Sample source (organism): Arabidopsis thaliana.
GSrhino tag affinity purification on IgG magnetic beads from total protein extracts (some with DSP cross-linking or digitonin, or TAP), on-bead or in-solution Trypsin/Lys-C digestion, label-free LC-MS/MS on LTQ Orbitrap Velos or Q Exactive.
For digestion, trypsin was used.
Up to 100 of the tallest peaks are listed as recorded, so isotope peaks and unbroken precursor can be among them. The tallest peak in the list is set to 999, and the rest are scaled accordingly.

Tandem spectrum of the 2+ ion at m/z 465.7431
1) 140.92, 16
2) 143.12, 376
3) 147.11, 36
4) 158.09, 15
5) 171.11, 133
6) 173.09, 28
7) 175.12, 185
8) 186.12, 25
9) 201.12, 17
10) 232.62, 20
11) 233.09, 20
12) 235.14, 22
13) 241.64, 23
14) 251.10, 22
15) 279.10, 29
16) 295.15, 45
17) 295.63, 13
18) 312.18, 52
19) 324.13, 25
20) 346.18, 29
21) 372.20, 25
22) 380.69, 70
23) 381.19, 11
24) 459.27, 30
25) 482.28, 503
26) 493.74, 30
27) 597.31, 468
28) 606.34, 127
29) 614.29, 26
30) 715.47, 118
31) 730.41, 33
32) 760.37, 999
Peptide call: AVYDGIHR
Confidence: almost certain
Runners-up: nothing close
Elemental formula: C41H63N13O12
Theoretical neutral mass: 929.4719 Da
Error: -0.3 ppm
Explained intensity: 82%
Peak assignments: 760.37 = y6, 482.28 = y4, 597.31 = y5, 143.12 = a2, 175.12 = y1, 171.11 = b2, 380.69 = y6++, 312.18 = y2, 295.15 = y2-NH3, 279.10 = internal YD, 241.64 = y4++, 251.10 = internal YD-CO, 158.09 = y1-NH3, 381.19 = y6++ iso1